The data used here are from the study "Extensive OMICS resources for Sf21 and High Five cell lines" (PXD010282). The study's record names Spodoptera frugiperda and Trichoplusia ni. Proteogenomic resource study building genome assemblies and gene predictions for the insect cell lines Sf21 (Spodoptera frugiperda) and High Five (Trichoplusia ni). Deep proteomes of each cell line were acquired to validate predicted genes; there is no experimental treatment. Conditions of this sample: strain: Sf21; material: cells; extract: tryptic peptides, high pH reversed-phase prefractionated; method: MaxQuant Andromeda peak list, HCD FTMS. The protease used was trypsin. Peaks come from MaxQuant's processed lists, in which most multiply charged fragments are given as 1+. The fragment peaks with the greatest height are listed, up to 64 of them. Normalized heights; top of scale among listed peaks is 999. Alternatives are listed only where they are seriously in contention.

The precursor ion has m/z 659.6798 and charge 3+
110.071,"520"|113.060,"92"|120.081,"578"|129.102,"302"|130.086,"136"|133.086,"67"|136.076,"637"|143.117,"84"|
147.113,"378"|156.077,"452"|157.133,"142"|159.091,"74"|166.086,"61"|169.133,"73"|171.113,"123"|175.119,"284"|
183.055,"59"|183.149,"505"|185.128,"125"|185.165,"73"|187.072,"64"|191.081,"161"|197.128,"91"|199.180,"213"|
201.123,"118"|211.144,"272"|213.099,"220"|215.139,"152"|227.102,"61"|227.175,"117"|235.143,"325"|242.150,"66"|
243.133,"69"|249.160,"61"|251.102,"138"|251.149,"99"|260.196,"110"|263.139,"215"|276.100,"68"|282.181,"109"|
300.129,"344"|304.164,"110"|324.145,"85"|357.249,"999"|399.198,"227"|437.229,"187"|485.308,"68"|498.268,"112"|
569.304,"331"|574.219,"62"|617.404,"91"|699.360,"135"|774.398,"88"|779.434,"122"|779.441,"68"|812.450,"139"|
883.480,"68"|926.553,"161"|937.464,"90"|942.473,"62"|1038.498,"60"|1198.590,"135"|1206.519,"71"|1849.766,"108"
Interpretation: VYIWHIAGEEPIAVVSGH - 0.99
Modified residues: none
Calculated monoisotopic mass: 1976.0156 Da
Precursor mass error: +1.0 ppm
Intensity explained: 38%
Backbone bonds with an ion: 11 of 17
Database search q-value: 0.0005
From protein: WD repeat-containing protein 26 (LOC118264946, A0A9R0EHD4)
Protein positions: 502-519
Neutral mass: 1976.018 Da
Specificity: one end was not made by the enzyme
Order not shown by the fragments: V1-Y2, I3-H5, G8-E10, P11-I12
Fragment annotation: immonium H 110.07, immonium Y 136.08, y(1) 156.08, immonium W 159.09, y(2) 213.10, a(2) 235.14, internal IAG 242.15, b(2) 263.14, internal PIA 282.18, y(3) 300.13, y(4) 399.20, internal IWH 437.23, y(5) 498.27, y(6) 569.30, b(5) 699.36, y(8) 779.44, b(6) 812.45, b(7) 883.48, b(10) 1198.59